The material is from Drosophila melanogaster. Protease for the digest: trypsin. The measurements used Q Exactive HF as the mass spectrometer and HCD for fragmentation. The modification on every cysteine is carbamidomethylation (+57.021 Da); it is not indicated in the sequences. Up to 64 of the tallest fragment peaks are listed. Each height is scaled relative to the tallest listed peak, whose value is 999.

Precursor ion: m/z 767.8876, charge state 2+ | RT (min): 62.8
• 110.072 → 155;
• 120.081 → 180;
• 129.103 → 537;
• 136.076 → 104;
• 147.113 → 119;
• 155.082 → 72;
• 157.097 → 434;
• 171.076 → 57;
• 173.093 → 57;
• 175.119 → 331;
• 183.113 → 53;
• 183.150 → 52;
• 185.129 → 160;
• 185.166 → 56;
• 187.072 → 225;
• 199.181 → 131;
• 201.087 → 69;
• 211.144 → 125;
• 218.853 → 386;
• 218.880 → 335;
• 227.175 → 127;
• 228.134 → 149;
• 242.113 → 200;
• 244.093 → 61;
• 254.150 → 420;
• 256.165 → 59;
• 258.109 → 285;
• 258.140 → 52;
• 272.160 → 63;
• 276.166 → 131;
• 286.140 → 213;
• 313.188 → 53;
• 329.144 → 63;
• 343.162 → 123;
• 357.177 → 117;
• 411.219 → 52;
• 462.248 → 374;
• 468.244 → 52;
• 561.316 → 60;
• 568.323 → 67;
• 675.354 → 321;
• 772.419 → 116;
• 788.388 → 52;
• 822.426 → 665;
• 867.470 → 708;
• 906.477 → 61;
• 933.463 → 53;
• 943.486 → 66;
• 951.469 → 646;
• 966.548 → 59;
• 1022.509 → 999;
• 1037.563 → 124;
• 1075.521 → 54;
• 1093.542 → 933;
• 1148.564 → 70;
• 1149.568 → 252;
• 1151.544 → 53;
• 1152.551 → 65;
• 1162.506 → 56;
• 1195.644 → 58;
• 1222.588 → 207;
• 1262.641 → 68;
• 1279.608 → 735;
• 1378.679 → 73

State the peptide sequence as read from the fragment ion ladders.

The precursor at m/z 767.8876 with charge 2+ has a neutral mass of 1533.761 Da.

For the y series, read from the C-terminus and start from water plus a proton (19.018):
y1 175.119: +156.101 = R
y2 276.166: +101.047 = T
y3 462.248: +186.082 = W
y4 561.316: +99.068 = V
y5 675.354: +114.038 = N
y6 822.426: +147.072 = F
y7 951.469: +129.043 = E
y8 1022.509: +71.040 = A
y9 1093.542: +71.033 = A
y10 1222.588: +129.046 = E
y11 1279.608: +57.020 = G
y12 1378.679: +99.071 = V
Subtract the last y ion from the whole peptide (MH+): 156.09 = a gap, perhaps R, or G + V

b ions in order from the N-terminus, measured from a proton (1.007):
b(n) 157.097: +156.090 = a gap, perhaps R, or G + V
b(n) 256.165: +99.068 = V
b(n) 313.188: +57.023 = G

The steps fix (156.090 Da)VGEAAEFNVWTR, where a mass stands for residues that they leave open.

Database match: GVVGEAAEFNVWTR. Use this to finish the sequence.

Gap 156.090 -> GV (156.090)
The whole peptide comes to 1533.758 Da, against 1533.761 measured.

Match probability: 99%
Annotated peaks: 1022.51: y8 | 1093.54: y9 | 1279.61: y11 | 822.43: y6 | 951.47: y7 | 129.10: a2 | 157.10: b2 | 462.25: y3 | 175.12: y1 | 675.35: y5 | 258.11: internal-GEA | 187.07: internal-GE | 286.14: internal-VGE | 1222.59: y10 | 120.08: imm. F | 276.17: y2 | 357.18: internal-VGEA | 1378.68: y12 | 201.09: internal-EA | 329.14: internal-GEAA | 561.32: y4 | 256.17: b3 | 173.09: internal-EA-CO | 1075.52: y9-H2O | 313.19: b4 | 933.46: y7-H2O